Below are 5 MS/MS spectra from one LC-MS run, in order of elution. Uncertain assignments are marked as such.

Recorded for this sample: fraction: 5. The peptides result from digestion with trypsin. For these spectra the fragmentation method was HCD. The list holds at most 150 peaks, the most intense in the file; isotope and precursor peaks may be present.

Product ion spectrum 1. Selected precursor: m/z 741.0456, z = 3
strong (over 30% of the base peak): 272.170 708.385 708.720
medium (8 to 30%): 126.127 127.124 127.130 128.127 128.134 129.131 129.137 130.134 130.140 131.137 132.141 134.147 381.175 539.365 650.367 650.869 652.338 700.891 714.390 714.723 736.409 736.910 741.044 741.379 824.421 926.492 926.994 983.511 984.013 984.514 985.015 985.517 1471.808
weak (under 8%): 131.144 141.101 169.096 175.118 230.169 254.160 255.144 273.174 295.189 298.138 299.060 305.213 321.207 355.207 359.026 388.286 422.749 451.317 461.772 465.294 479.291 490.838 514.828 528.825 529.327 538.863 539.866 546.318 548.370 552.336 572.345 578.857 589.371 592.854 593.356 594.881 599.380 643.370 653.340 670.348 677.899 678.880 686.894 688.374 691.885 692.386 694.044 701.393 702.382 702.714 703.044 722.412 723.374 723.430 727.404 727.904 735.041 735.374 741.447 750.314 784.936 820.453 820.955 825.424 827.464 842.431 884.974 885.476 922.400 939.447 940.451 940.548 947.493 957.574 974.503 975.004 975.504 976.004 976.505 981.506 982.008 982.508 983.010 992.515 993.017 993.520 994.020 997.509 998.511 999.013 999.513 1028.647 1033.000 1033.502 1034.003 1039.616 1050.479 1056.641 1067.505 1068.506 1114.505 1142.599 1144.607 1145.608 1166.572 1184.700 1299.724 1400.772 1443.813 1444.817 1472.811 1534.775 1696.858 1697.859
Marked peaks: 175.118: y1, 272.170: y2, 750.314: y6, 922.400: y8, 589.371: b2, 295.189: b2(2+), 422.749: b5(2+), 957.574: b6, 479.291: b6(2+), 1056.641: b7, 528.825: b7(2+), 1184.700: b8, 592.854: b8(2+), 1299.724: b9, 650.367: b9(2+), 1400.772: b10, 700.891: b10(2+), 1471.808: b11, 736.409: b11(2+), 784.936: b12(2+), 820.453: b13(2+), 884.974: b14(2+), 254.160: y2-H2O, 255.144: y2-NH3, 355.207: y3-H3PO4, 652.338: y6-H3PO4, 723.374: y7-H3PO4, 824.421: y8-H3PO4, 939.447: y9-H3PO4, 1067.505: y10-H3PO4, 1166.572: y11-H3PO4, 1534.775: y15-H3PO4, 572.345: b2-NH3, 827.464: b5-NH3, 940.548: b6-NH3, 1039.616: b7-NH3, 691.885: b10-H2O(2+), 727.404: b11-H2O(2+), 926.492: b15-H3PO4(2+), 1028.647: a7, 1443.813: a11, 708.385: precursor-H3PO4(3+), 735.041: precursor-H2O(3+), 741.044: precursor(3+), 141.101: int PA-CO, 169.096: int PA, 298.138: int PAE, 305.213: intact tag, 126.127: tag reporter, 127.124: tag reporter, 127.130: tag reporter, 128.127: tag reporter, 128.134: tag reporter, 129.131: tag reporter, 129.137: tag reporter, 130.134: tag reporter, 130.140: tag reporter, 131.137: tag reporter, 131.144: tag reporter, 132.141: tag reporter, 134.147: tag reporter, 273.174: y2 isotope, 529.327: b7(2+) isotope, 593.356: b8(2+) isotope, 650.869: b9(2+) isotope, 653.340: y6-H3PO4 isotope, 692.386: b10-H2O(2+) isotope, 701.393: b10(2+) isotope, 708.720: precursor-H3PO4(3+) isotope, 727.904: b11-H2O(2+) isotope, 735.374: precursor-H2O(3+) isotope, 736.910: b11(2+) isotope, 741.379: precursor(3+) isotope, 820.955: b13(2+) isotope, 825.424: y8-H3PO4 isotope, 885.476: b14(2+) isotope, 926.994: b15-H3PO4(2+) isotope, 940.451: y9-H3PO4 isotope, 1068.506: y10-H3PO4 isotope, 1444.817: a11 isotope, 1472.811: b11 isotope
Sequence: (+304.21)-QRPASLVQDTAPAET(+79.97)PR - 0.99
PTMs: a TMTpro tag on the N-terminus and phosphorylation on T15
Theoretical neutral mass: 2220.1225 Da
Cleavages seen: 13 of 16
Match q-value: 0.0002
Measured neutral mass: 2220.115 Da

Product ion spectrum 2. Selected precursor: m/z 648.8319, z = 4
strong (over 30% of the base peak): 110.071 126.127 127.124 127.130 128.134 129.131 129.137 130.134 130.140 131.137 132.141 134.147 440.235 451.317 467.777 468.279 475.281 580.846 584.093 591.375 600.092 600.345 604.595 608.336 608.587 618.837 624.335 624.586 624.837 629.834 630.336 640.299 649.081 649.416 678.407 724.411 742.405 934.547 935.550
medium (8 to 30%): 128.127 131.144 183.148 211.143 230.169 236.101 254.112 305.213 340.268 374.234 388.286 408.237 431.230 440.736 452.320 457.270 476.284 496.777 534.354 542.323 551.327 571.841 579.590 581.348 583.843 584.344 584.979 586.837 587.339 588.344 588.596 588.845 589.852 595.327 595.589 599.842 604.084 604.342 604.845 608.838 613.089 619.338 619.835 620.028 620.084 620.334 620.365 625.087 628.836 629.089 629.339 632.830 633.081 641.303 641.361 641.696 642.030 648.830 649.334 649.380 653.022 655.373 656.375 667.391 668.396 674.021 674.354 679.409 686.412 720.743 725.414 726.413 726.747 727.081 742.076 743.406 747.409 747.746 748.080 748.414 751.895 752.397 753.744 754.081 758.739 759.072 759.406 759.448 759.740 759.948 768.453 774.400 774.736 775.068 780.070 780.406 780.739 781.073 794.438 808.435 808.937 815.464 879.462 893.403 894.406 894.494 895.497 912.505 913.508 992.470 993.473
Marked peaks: 451.317: y1, 655.373: y3, 742.405: y4, 879.462: y5, 440.235: y5(2+), 496.777: y6(2+), 618.837: y8(2+), 674.021: y12(3+), 595.327: b5(2+), 534.354: y2-CH4SO, 591.375: y3-CH4SO, 678.407: y4-CH4SO, 815.464: y5-CH4SO, 408.237: y5-CH4SO(2+), 431.230: y5-H2O(2+), 586.837: y8-CH4SO(2+), 475.281: b2-H3PO4, 629.834: b6-H3PO4(2+), 751.895: b8-H3PO4(2+), 808.435: b9-H3PO4(2+), 624.335: precursor-H3PO4(4+), 632.830: precursor-CH4SO(4+), 648.830: precursor(4+), 110.071: imm H, 305.213: intact tag, 126.127: tag reporter, 127.124: tag reporter, 127.130: tag reporter, 128.127: tag reporter, 128.134: tag reporter, 129.131: tag reporter, 129.137: tag reporter, 130.134: tag reporter, 130.140: tag reporter, 131.137: tag reporter, 131.144: tag reporter, 132.141: tag reporter, 134.147: tag reporter, 440.736: y5(2+) isotope, 452.320: y1 isotope, 476.284: b2-H3PO4 isotope, 587.339: y8-CH4SO(2+) isotope, 619.338: y8(2+) isotope, 619.835: y8(2+) 2nd isotope, 620.334: y8(2+) 3rd isotope, 624.586: precursor-H3PO4(4+) isotope, 624.837: precursor-H3PO4(4+) 2nd isotope, 625.087: precursor-H3PO4(4+) 3rd isotope, 630.336: b6-H3PO4(2+) isotope, 633.081: precursor-CH4SO(4+) isotope, 649.081: precursor(4+) isotope, 649.334: precursor(4+) 2nd isotope, 656.375: y3 isotope, 674.354: y12(3+) isotope, 679.409: y4-CH4SO isotope, 743.406: y4 isotope, 752.397: b8-H3PO4(2+) isotope, 808.937: b9-H3PO4(2+) isotope
Sequence: (+304.21)-TS(+79.97)PSK(+304.21)S(+79.97)PFLHSGM(+15.99)K(+304.21) - 0.80; (+304.21)-T(+79.97)SPSK(+304.21)S(+79.97)PFLHSGM(+15.99)K(+304.21) - 0.10
The doubt is over which residue is modified.
Measured neutral mass: 2591.298 Da

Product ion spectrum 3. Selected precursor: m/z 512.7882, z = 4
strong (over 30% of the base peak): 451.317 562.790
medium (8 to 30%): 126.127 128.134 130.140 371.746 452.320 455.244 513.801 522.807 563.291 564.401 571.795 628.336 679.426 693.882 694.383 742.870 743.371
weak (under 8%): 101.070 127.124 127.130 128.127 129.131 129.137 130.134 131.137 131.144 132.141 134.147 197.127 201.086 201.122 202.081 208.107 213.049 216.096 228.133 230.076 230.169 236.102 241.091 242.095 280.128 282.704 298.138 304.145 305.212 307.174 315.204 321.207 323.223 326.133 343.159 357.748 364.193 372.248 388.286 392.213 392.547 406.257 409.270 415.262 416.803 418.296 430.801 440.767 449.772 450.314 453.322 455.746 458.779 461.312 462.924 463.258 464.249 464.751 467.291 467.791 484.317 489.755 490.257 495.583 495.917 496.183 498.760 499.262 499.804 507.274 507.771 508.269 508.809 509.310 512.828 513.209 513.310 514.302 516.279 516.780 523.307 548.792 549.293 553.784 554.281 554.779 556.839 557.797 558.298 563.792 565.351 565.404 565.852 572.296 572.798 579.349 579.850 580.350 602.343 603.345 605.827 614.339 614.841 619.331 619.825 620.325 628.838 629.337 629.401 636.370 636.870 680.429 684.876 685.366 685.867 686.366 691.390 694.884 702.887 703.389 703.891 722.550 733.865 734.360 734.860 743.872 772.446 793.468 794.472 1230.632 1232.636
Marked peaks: 451.317: y1, 564.401: y2, 282.704: y2(2+), 679.426: y3, 793.468: y4, 461.312: b1, 364.193: b3(2+), 464.249: b5(2+), 571.795: b7(2+), 628.336: b8(2+), 742.870: b10(2+), 629.401: b3-H3PO4, 315.204: b3-H3PO4(2+), 371.746: b4-H3PO4(2+), 415.262: b5-H3PO4(2+), 455.244: b5-H2O(2+), 458.779: b6-H3PO4(2+), 498.760: b6-H2O(2+), 522.807: b7-H3PO4(2+), 562.790: b7-H2O(2+), 579.349: b8-H3PO4(2+), 619.331: b8-H2O(2+), 619.825: b8-NH3(2+), 636.370: b9-H3PO4(2+), 693.882: b10-H3PO4(2+), 733.865: b10-H2O(2+), 734.360: b10-NH3(2+), 201.122: int LS, 202.081: int ND-CO, 216.096: int SQ, 228.133: int LN, 230.076: int ND, 343.159: int LND, 101.070: imm Q, 305.212: intact tag, 126.127: tag reporter, 127.124: tag reporter, 127.130: tag reporter, 128.127: tag reporter, 128.134: tag reporter, 129.131: tag reporter, 129.137: tag reporter, 130.134: tag reporter, 130.140: tag reporter, 131.137: tag reporter, 131.144: tag reporter, 132.141: tag reporter, 134.147: tag reporter, 372.248: b4-H3PO4(2+) isotope, 452.320: y1 isotope, 453.322: y1 2nd isotope, 455.746: b5-H2O(2+) isotope, 464.751: b5(2+) isotope, 499.262: b6-H2O(2+) isotope, 523.307: b7-H3PO4(2+) isotope, 563.291: b7-H2O(2+) isotope, 563.792: b7-H2O(2+) 2nd isotope, 565.404: y2 isotope, 572.296: b7(2+) isotope, 572.798: b7(2+) 2nd isotope, 579.850: b8-H3PO4(2+) isotope, 580.350: b8-H3PO4(2+) 2nd isotope, 620.325: b8-NH3(2+) isotope, 628.838: b8(2+) isotope, 629.337: b8(2+) 2nd isotope, 636.870: b9-H3PO4(2+) isotope, 680.429: y3 isotope, 694.383: b10-H3PO4(2+) isotope, 694.884: b10-H3PO4(2+) 2nd isotope, 734.860: b10-NH3(2+) isotope, 743.371: b10(2+) isotope, 743.872: b10(2+) 2nd isotope, 794.472: y4 isotope
Sequence: (+304.21)-RVS(+79.97)LSSQLNDIK(+304.21) - 0.98
PTMs: a TMTpro tag on the N-terminus, phosphorylation on S3 and a TMTpro tag on K12
Theoretical neutral mass: 2047.1324 Da
Cleavages seen: 8 of 11
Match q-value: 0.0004
Measured neutral mass: 2047.124 Da

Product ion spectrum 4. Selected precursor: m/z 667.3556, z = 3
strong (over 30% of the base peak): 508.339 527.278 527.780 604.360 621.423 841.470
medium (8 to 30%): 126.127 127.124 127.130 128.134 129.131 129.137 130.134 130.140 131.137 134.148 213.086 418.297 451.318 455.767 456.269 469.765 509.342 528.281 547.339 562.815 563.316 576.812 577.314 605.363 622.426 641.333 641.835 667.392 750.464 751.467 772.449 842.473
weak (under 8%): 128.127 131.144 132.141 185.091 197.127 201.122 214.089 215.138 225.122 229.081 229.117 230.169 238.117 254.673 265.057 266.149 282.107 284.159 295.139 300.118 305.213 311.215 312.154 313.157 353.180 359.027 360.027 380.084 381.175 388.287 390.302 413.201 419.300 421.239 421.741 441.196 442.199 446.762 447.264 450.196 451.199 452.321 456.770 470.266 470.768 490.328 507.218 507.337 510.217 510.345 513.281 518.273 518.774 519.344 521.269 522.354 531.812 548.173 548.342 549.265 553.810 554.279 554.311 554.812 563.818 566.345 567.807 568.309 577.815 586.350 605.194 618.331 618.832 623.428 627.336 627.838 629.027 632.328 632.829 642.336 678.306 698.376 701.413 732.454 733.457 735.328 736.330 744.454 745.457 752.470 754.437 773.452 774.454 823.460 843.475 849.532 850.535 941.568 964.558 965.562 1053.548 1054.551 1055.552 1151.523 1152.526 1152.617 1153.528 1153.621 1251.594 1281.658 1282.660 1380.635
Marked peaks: 451.318: y1, 508.339: y2, 254.673: y2(2+), 621.423: y3, 311.215: y3(2+), 750.464: y4, 849.532: y5, 964.558: y6, 418.297: b1, 547.339: b2, 604.360: b3, 701.413: b4, 772.449: b5, 1151.523: b8, 490.328: y2-H2O, 732.454: y4-H2O, 586.350: b3-H2O, 754.437: b5-H2O, 841.470: b6-H3PO4, 1053.548: b8-H3PO4, 1152.617: b9-H3PO4, 1281.658: b10-H3PO4, 390.302: a1, 519.344: a2, 744.454: a5, 185.091: int PD-CO, 201.122: int VE-CO, 213.086: int PD, 229.117: int VE, 265.057: int S(+79.97)P, 312.154: int PDV, 380.084: int S(+79.97)PD, 441.196: int PDVE, 548.173: int PAS(+79.97)PD, 554.279: int PDVEL, 305.213: intact tag, 126.127: tag reporter, 127.124: tag reporter, 127.130: tag reporter, 128.127: tag reporter, 128.134: tag reporter, 129.131: tag reporter, 129.137: tag reporter, 130.134: tag reporter, 130.140: tag reporter, 131.137: tag reporter, 131.144: tag reporter, 132.141: tag reporter, 134.148: tag reporter, 214.089: int PD isotope, 313.157: int PDV isotope, 419.300: b1 isotope, 442.199: int PDVE isotope, 452.321: y1 isotope, 509.342: y2 isotope, 510.345: y2 2nd isotope, 548.342: b2 isotope, 605.363: b3 isotope, 622.426: y3 isotope, 623.428: y3 2nd isotope, 733.457: y4-H2O isotope, 745.457: a5 isotope, 751.467: y4 isotope, 752.470: y4 2nd isotope, 773.452: b5 isotope, 774.454: b5 2nd isotope, 842.473: b6-H3PO4 isotope, 843.475: b6-H3PO4 2nd isotope, 850.535: y5 isotope, 965.562: y6 isotope, 1054.551: b8-H3PO4 isotope, 1055.552: b8-H3PO4 2nd isotope, 1152.526: b8 isotope, 1153.528: b8 2nd isotope, 1153.621: b9-H3PO4 isotope, 1282.660: b10-H3PO4 isotope
Sequence: (+304.21)-LEGPAS(+79.97)PDVELGK(+304.21) - 0.99
PTMs: a TMTpro tag on the N-terminus, phosphorylation on S6 and a TMTpro tag on K13
Theoretical neutral mass: 1999.0524 Da
Cleavages seen: 11 of 12
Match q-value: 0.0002
Measured neutral mass: 1999.045 Da

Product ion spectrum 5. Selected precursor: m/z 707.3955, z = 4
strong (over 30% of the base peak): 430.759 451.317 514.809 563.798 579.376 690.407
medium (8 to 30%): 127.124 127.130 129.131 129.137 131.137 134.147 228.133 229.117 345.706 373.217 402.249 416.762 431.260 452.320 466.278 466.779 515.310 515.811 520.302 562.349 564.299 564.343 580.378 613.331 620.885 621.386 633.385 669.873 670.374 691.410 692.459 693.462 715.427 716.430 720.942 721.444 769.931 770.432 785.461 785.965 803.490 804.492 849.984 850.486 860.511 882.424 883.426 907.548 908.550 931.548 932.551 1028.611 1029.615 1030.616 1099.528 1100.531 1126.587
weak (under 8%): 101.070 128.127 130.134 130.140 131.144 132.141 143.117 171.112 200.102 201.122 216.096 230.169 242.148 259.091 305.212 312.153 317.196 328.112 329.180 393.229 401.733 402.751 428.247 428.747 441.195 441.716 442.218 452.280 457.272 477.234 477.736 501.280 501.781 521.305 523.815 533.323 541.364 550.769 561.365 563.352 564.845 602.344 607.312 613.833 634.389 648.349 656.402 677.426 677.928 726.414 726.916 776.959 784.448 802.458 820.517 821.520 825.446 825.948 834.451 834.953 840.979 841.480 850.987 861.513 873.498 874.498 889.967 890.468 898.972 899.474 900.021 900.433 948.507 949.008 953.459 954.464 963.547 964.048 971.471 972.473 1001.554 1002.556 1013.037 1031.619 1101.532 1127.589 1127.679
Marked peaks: 373.217: y3, 1126.587: y7, 563.798: y7(2+), 613.331: y8(2+), 669.873: y9(2+), 726.414: y10(2+), 769.931: y11(2+), 834.451: y12(2+), 898.972: y13(2+), 948.507: y14(2+), 520.302: b3, 633.385: b4, 690.407: b5, 803.490: b6, 860.511: b7, 931.548: b8, 1030.616: b9, 466.278: y6-H3PO4(2+), 1028.611: y7-H3PO4, 514.809: y7-H3PO4(2+), 1127.679: y8-H3PO4, 564.343: y8-H3PO4(2+), 620.885: y9-H3PO4(2+), 677.426: y10-H3PO4(2+), 720.942: y11-H3PO4(2+), 785.461: y12-H3PO4(2+), 825.446: y12-H2O(2+), 849.984: y13-H3PO4(2+), 889.967: y13-H2O(2+), 963.547: y16-H3PO4(2+), 143.117: int LG-CO, 171.112: int LG, 201.122: int SL, 228.133: int GIG, 229.117: int VE, 242.148: int ALG, 259.091: int EE, 329.180: int SALG, 305.212: intact tag, 127.124: tag reporter, 127.130: tag reporter, 128.127: tag reporter, 129.131: tag reporter, 129.137: tag reporter, 130.134: tag reporter, 130.140: tag reporter, 131.137: tag reporter, 131.144: tag reporter, 132.141: tag reporter, 134.147: tag reporter, 466.779: y6-H3PO4(2+) isotope, 515.310: y7-H3PO4(2+) isotope, 515.811: y7-H3PO4(2+) 2nd isotope, 521.305: b3 isotope, 564.299: y7(2+) isotope, 564.845: y8-H3PO4(2+) isotope, 613.833: y8(2+) isotope, 621.386: y9-H3PO4(2+) isotope, 634.389: b4 isotope, 670.374: y9(2+) isotope, 677.928: y10-H3PO4(2+) isotope, 691.410: b5 isotope, 721.444: y11-H3PO4(2+) isotope, 726.916: y10(2+) isotope, 770.432: y11(2+) isotope, 785.965: y12-H3PO4(2+) isotope, 804.492: b6 isotope, 825.948: y12-H2O(2+) isotope, 834.953: y12(2+) isotope, 850.486: y13-H3PO4(2+) isotope, 850.987: y13-H3PO4(2+) 2nd isotope, 861.513: b7 isotope, 890.468: y13-H2O(2+) isotope, 899.474: y13(2+) isotope, 932.551: b8 isotope, 949.008: y14(2+) isotope, 964.048: y16-H3PO4(2+) isotope, 1029.615: y7-H3PO4 isotope, 1031.619: b9 isotope, 1127.589: y7 isotope
Sequence: (+304.21)-GSALGIGAVEESLIVPGK(+304.21)S(+79.97)PTR - 0.98
PTMs: a TMTpro tag on the N-terminus, a TMTpro tag on K18 and phosphorylation on S19
Theoretical neutral mass: 2825.5549 Da
Cleavages seen: 14 of 21
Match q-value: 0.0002
Measured neutral mass: 2825.553 Da